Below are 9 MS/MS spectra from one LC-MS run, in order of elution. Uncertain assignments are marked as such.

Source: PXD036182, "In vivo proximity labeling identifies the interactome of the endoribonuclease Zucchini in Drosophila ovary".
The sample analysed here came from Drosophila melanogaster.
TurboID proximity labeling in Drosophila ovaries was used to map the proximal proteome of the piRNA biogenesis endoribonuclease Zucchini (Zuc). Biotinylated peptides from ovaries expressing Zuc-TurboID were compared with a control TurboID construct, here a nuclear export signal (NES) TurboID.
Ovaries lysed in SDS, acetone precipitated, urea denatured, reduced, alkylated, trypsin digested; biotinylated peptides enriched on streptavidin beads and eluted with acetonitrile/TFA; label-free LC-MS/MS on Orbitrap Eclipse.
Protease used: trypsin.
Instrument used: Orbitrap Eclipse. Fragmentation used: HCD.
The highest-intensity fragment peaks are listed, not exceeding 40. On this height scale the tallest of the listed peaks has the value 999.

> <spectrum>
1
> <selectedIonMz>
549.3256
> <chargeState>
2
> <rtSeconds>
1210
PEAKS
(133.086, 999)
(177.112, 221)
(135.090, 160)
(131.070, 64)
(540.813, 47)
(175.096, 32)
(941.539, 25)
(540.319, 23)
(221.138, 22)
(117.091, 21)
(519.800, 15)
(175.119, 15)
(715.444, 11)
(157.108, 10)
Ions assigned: y1 +R = 175.119, y7 = 715.444, y9 +PQ[+0.9840] = 941.539, y1-18 = 157.108, prec-18^2 = 540.319, prec-17^2 = 540.813
ID: RPQ[+0.9840]ILGGLSR (prob. 0.85); or something unlisted (prob. 0.15)
Calculated mass: 1096.6353 Da; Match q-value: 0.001

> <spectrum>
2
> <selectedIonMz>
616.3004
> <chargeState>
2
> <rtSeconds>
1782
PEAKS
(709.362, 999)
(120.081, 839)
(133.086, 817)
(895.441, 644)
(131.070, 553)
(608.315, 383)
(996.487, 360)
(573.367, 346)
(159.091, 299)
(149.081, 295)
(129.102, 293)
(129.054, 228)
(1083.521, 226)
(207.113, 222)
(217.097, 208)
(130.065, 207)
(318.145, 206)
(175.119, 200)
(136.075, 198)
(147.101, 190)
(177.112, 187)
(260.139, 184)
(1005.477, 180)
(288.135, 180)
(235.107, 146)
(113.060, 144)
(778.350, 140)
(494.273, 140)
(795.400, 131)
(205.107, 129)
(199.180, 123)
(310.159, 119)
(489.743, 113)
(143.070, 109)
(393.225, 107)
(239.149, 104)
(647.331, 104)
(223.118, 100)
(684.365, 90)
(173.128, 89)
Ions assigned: y1 +R = 175.119, y3 +AF = 393.225, y4 +T = 494.273, y5 +N = 608.315, y6 +T = 709.362, y7 +W = 895.441, y8 +T = 996.487, y9 +S = 1083.521, b2 +FS = 235.107, y8-18^2 = 489.743, b2-18 = 217.097, b3-18 = 318.145, a2 = 207.113, internal-TW-28 = 260.139, internal-TW = 288.135, Imm-F = 120.081, Imm-W = 159.091
ID: FSTWTNTAFR via the M+1 peak (prob. 0.99)
Calculated mass: 1229.5829 Da; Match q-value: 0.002

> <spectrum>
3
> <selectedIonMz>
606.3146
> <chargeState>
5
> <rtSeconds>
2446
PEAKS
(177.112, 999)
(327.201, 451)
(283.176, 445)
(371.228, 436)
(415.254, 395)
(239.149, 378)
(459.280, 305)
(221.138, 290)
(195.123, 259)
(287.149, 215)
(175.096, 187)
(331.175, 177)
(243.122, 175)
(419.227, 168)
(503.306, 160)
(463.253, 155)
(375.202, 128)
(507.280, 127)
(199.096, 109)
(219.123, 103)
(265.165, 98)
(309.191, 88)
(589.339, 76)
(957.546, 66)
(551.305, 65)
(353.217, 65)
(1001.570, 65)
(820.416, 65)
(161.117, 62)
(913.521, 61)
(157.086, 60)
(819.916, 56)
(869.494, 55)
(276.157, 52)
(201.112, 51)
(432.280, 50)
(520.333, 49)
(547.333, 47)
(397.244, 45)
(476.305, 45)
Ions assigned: no ion series assigned
ID: unknown

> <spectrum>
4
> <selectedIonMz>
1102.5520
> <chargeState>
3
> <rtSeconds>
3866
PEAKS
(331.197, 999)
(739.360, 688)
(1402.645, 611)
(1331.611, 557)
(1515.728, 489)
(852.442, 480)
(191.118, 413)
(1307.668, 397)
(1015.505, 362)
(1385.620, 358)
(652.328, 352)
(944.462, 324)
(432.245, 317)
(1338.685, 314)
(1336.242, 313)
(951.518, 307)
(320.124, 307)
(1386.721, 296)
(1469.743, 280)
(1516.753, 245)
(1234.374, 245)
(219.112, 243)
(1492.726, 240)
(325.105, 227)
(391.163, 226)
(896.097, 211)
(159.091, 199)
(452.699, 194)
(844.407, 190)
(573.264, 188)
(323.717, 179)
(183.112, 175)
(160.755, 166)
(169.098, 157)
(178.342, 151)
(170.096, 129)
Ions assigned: y3 +PSK = 331.197, y4 +T = 432.245, y6 +GY = 652.328, y7 +S = 739.360, y8 +I = 852.442, y9 +Y = 1015.505, y12 +DNS = 1331.611, y13 +A = 1402.645, y14 +L = 1515.728, b2 +AF = 219.112, b4 +GD = 391.163, y13-17 = 1385.620, b6-18 = 573.264, a2 = 191.118, internal-FGD = 320.124
ID: AFGDVTTPQGLKELNAFLADNSYISGYTPSK via the M+1 peak (prob. 0.85); or something unlisted (prob. 0.15)
Calculated mass: 3303.6299 Da; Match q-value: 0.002

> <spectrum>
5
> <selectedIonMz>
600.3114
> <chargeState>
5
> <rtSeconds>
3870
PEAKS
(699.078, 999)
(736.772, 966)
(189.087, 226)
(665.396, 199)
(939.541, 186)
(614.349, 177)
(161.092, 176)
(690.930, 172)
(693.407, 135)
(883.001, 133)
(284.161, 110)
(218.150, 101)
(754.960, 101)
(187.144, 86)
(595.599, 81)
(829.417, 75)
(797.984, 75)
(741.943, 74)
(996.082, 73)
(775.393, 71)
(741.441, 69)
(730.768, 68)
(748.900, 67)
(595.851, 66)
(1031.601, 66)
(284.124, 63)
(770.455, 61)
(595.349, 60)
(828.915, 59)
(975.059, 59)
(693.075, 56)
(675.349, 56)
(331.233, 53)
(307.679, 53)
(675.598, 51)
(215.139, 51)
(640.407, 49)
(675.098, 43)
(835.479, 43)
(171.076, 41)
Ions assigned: y13^2 = 748.900, y14^2 +C[+57.0215] = 828.915, y14^2 isotope = 829.417
ID: ADLPGRPLELFMC[+57.0215]SVLKRQGYGEGFR via the M+1 peak (prob. 0.60); or something unlisted (prob. 0.40)

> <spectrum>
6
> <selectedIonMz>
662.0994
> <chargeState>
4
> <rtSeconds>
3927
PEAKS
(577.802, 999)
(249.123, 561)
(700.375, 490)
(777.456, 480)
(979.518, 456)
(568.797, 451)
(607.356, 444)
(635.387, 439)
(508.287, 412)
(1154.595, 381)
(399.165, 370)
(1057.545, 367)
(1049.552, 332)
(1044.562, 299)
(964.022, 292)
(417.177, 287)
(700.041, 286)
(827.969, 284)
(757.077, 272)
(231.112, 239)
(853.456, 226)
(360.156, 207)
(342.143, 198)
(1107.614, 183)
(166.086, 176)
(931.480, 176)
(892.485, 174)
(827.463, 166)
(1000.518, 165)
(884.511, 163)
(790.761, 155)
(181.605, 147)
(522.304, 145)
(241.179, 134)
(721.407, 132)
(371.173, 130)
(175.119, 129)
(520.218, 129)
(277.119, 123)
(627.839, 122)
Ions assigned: y1 +R = 175.119, y4 +GLY = 508.287, y5 +V = 607.356, y7 +GI = 777.456, y8 +D = 892.485, y9 +S = 979.518, y10 +K = 1107.614, y11^2 +F = 627.839, y14^2 +TK[+57.0215]I = 827.463, y16^2 +C[+57.0215]L = 964.022, y18^2 +GN = 1049.552, y18^3 = 700.041, b2 +EF = 277.119, b21^2 = 1154.595, b3-18 = 360.156, b4-18 = 417.177, a2 = 249.123, y18^3 isotope = 700.375, y14^2 isotope = 827.969
ID: EFTGLGNC[+57.0215]LTK[+57.0215]IFKSDGIVGLYR (prob. 0.70); or something unlisted (prob. 0.30)

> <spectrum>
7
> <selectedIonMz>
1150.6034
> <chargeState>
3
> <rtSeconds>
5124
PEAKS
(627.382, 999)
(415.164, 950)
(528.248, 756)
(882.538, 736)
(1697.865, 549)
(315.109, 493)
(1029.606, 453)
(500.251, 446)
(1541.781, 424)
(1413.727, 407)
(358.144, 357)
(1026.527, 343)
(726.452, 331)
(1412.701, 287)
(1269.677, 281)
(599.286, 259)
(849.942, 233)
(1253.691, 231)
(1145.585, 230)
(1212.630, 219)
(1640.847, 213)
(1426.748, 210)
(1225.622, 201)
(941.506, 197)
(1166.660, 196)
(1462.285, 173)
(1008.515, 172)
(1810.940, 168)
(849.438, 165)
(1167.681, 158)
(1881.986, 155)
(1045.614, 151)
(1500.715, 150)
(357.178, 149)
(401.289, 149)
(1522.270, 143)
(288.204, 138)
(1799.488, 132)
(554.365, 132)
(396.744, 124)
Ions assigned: y2 +LR = 288.204, y3 +I = 401.289, y5 +PE = 627.382, y6 +V = 726.452, y8 +GV = 882.538, y9 +F = 1029.606, y10 +H = 1166.660, y11 +S = 1253.691, y12 +C[+57.0215] = 1413.727, y13 +Q = 1541.781, y14 +V = 1640.847, y15 +G = 1697.865, y15^2 = 849.438, y16 +I = 1810.940, y17 +A = 1881.986, y17^2 = 941.506, y23^2 = 1212.630, b3 +C[+39.9949]TL = 358.144, b4 +G = 415.164, b5 +I = 528.248, b6 +A = 599.286, b10 = 1026.527, b13 +GAA = 1225.622, b10-18 = 1008.515, a5 = 500.251, internal-GIAD = 357.178, y15^2 isotope = 849.942
ID: C[+39.9949]TLGIADAKLGAAITEAIGVQC[+57.0215]SHFGVVPEILR (prob. 0.70); or something unlisted (prob. 0.30)

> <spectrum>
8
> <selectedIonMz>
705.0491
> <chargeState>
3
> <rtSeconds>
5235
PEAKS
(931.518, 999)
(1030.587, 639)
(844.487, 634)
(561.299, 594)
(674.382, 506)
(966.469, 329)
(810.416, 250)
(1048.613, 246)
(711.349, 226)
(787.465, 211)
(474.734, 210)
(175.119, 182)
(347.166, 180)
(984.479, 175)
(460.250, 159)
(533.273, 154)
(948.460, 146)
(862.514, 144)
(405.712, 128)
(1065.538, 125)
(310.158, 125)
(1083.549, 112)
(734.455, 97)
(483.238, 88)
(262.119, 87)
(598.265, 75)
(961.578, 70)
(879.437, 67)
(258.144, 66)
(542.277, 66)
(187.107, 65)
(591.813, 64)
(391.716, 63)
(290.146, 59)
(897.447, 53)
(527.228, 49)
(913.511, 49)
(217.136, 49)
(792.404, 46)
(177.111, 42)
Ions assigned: y1 +R = 175.119, y2 +D = 290.146, y3 +G = 347.166, y4 +I = 460.250, y5 +T = 561.299, y6 +L = 674.382, y7 +L = 787.465, y8 +G = 844.487, y9 +S = 931.518, y10 +V = 1030.587, b3 +AGK[+226.0776] = 483.238, b4 +D = 598.265, b5 +L = 711.349, b6 +V = 810.416, b6^2 = 405.712, b7 +S = 897.447, b8 +S = 984.479, b9 +V = 1083.549, b9^2 = 542.277, b10^2 +V = 591.813, y9-18 = 913.511, b6-18 = 792.404, b7-18 = 879.437, b8-18 = 966.469, b9-18 = 1065.538, b9-18^2 = 533.273, internal-VS = 187.107, internal-SGL = 258.144, internal-GK[+226.0776]D = 527.228
ID: AGK[+226.0776]DLVSSVVSGLLTIGDR (prob. 0.65); or something unlisted (prob. 0.35)

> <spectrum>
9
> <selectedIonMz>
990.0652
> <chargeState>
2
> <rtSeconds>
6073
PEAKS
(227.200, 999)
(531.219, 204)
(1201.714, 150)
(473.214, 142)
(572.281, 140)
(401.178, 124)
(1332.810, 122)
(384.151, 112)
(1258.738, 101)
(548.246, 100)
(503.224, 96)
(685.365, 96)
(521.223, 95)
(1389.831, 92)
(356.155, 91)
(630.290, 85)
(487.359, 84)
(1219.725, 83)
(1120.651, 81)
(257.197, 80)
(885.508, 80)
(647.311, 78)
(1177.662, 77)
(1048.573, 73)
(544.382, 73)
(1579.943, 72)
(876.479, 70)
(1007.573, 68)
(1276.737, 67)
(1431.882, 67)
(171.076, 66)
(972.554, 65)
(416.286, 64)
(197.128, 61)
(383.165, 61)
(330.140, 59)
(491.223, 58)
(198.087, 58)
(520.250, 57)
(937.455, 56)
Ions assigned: y4 = 487.359, y8 = 1007.573, y9 +L = 1120.651, y10 +V = 1219.725, y11 +L = 1332.810, y12 +V = 1431.882, b4 = 330.140, b5 +A = 401.178, b6 +F = 548.246, b7 +V = 647.311, b10 +LVL = 972.554, y10-18 = 1201.714, b2-18 = 198.087, b5-18 = 383.165, a6 = 520.250, internal-LYDE = 521.223
ID: [+57.0215]-GTGGAFVLVLYDEIKKVL (prob. 0.30); or something unlisted (prob. 0.70)